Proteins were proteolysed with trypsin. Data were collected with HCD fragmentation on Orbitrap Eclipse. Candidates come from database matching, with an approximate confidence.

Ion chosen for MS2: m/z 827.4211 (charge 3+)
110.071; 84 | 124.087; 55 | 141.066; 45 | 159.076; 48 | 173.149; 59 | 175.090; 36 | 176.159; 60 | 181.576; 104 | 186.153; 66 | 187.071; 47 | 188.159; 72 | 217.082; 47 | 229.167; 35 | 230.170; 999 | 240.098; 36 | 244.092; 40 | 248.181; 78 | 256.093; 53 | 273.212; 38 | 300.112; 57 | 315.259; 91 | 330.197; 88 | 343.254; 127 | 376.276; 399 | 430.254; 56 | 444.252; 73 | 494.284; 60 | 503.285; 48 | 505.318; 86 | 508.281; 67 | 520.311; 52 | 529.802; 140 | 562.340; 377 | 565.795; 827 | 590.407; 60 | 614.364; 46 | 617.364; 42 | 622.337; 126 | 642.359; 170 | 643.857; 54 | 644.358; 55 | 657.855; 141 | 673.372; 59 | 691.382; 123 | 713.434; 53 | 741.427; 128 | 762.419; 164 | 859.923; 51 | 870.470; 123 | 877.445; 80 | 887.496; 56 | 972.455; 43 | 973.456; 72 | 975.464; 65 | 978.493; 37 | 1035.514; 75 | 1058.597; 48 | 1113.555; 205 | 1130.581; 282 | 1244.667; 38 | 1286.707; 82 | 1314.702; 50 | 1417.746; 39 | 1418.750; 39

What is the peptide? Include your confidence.
[TMT6plex]-LC[Carbamidomethyl]RVEQDLAMGTDAEGEK[TMT6plex] (confident)

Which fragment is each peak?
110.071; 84 ? | 124.087; 55 ? | 141.066; 45 internal-GT-H2O | 159.076; 48 internal-GT | 173.149; 59 ? | 175.090; 36 ? | 176.159; 60 ? | 181.576; 104 ? | 186.153; 66 ? | 187.071; 47 internal-DA | 188.159; 72 ? | 217.082; 47 internal-TD | 229.167; 35 ? | 230.170; 999 intact tag | 240.098; 36 ? | 244.092; 40 internal-QD | 248.181; 78 ? | 256.093; 53 ? | 273.212; 38 ? | 300.112; 57 ? | 315.259; 91 a1 | 330.197; 88 b3++ | 343.254; 127 b1 | 376.276; 399 y1 | 430.254; 56 ? | 444.252; 73 b5++ | 494.284; 60 ? | 503.285; 48 b2 | 505.318; 86 y2 | 508.281; 67 b6++ | 520.311; 52 ? | 529.802; 140 ? | 562.340; 377 y3 | 565.795; 827 b7++ | 590.407; 60 ? | 614.364; 46 ? | 617.364; 42 ? | 622.337; 126 b8++ | 642.359; 170 b3-NH3 | 643.857; 54 ? | 644.358; 55 ? | 657.855; 141 b9++ | 673.372; 59 y4-H2O | 691.382; 123 y4 | 713.434; 53 ? | 741.427; 128 b4-NH3 | 762.419; 164 y5 | 859.923; 51 b13++ | 870.470; 123 b5-NH3 | 877.445; 80 y6 | 887.496; 56 b5 | 972.455; 43 ? | 973.456; 72 ? | 975.464; 65 ? | 978.493; 37 y7 | 1035.514; 75 y8 | 1058.597; 48 ? | 1113.555; 205 b7-NH3 | 1130.581; 282 b7 | 1244.667; 38 ? | 1286.707; 82 a9 | 1314.702; 50 b9 | 1417.746; 39 ? | 1418.750; 39 ?